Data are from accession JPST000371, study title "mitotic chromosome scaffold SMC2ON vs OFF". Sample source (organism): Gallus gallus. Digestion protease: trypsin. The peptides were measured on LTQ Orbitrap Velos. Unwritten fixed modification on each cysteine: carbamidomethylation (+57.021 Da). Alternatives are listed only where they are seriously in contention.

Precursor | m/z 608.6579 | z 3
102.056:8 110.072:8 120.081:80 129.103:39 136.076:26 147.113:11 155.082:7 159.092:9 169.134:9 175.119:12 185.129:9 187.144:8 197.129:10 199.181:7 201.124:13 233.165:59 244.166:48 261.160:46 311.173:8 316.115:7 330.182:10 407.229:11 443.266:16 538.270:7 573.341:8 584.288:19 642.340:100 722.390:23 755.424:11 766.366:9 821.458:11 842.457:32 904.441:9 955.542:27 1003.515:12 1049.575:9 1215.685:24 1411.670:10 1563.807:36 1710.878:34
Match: IFDEAAKEVVLAMYPK
Confidence in the match: confident, 99%
Mods: none
Elemental formula: C85H134N18O24S
Calculated monoisotopic mass: 1822.9539 Da
Intensity explained: 58%
Bond coverage: 10 of 15
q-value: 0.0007
Neutral mass: 1822.952 Da
Interpreted peaks:
- 120.081: imm(F)
- 233.165: a2
- 244.166: y2
- 261.160: b2
- 129.103: y1-H2O
- 1563.807: y14
- 1710.878: y15
- 136.076: imm(Y)
- 722.390: y6
- 1003.515: b9
- 147.113: y1
- 821.458: y7
- 407.229: y3
- 904.441: b8
- 185.129: internal LA
- 1049.575: y9
- 102.056: imm(E)
- 538.270: y4
- 316.115: internal DEA